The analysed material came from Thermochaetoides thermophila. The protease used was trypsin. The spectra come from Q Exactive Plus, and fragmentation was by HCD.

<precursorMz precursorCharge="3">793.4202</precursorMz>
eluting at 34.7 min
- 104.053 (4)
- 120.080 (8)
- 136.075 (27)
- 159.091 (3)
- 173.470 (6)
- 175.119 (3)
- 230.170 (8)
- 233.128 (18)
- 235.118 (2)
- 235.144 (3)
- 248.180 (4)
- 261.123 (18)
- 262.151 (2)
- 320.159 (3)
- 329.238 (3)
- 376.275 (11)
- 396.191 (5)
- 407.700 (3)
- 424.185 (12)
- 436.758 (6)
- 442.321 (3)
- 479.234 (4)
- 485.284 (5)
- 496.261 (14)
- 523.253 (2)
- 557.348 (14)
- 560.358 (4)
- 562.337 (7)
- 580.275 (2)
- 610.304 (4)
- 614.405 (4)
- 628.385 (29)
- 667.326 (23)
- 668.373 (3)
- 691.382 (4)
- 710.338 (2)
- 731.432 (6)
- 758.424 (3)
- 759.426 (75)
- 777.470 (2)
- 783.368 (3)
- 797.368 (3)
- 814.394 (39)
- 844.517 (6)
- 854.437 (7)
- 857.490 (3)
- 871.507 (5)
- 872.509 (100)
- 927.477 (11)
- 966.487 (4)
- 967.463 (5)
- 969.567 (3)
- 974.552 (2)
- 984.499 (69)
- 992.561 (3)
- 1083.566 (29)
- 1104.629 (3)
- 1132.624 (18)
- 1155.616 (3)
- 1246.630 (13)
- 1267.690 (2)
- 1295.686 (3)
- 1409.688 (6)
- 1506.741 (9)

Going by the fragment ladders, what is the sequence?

Precursor m/z = 793.4202, charge = 3+, neutral mass = 2377.239 Da.

y ladder as read from the C-terminus, with water plus a proton (19.018) as the base:
y1 175.119: +156.101 = R
y2 262.151: +87.032 = S
y4 496.261: +234.110 = possibly A + Y, or F + S, or H + P (order not shown)
y5 610.304: +114.043 = N
y6 667.326: +57.022 = G
y7 814.394: +147.068 = F
y8 927.477: +113.083 = L/I
y9 984.499: +57.022 = G
y10 1083.566: +99.067 = V
y11 1246.630: +163.064 = Y
y12 1409.688: +163.058 = Y
y13 1506.741: +97.053 = P
Between the last y ion and the whole peptide (MH+): 871.51 = a gap, left open

b series, reading in from the N-terminus, initial value a proton (1.007):
b1 329.238: +328.231 = V with the terminal +229.16
b2 442.321: +113.083 = L/I
b3 557.348: +115.027 = D
b4 628.385: +71.037 = A
b5 759.426: +131.041 = M
b6 872.509: +113.083 = L/I
b7 969.567: +97.058 = P
b8 1132.624: +163.057 = Y
b9 1295.686: +163.062 = Y

These steps get as far as [TMT6plex]-VLDAMLPYYVGLFGN(234.110 Da)SR, leaving the gaps open. Mass does not tell L from I, so L stands for either.

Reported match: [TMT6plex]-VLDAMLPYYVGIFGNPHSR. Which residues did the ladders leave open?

234.110 = PH (calculated 234.112)
Calculated mass 2377.246 Da; observed 2377.239 Da.

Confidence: secure, 99%
Annotation:
b6	872.509
b5	759.426
y9	984.499
y7	814.394
y10	1083.566
b4	628.385
imm Y	136.075
y6	667.326
int(PY)	261.123
b8	1132.624
int(PY-CO)	233.128
b3	557.348
y4	496.261
y11	1246.630
int(PYY)	424.185
y8	927.477
y13	1506.741
imm F	120.080
whole tag	230.170
a6	844.517
a5	731.432
y12	1409.688
y9-NH3	967.463
y5	610.304
y4-NH3	479.234
y9-H2O	966.487
imm M	104.053
b9	1295.686
y1	175.119
b7	969.567
y7²⁺	407.700
b1	329.238
b2	442.321
int(YVG)	320.159
a8	1104.629
y7-NH3	797.368
a9	1267.690
int(PYYVG)	580.275
y2	262.151
int(PYYV)	523.253
int(PH)	235.118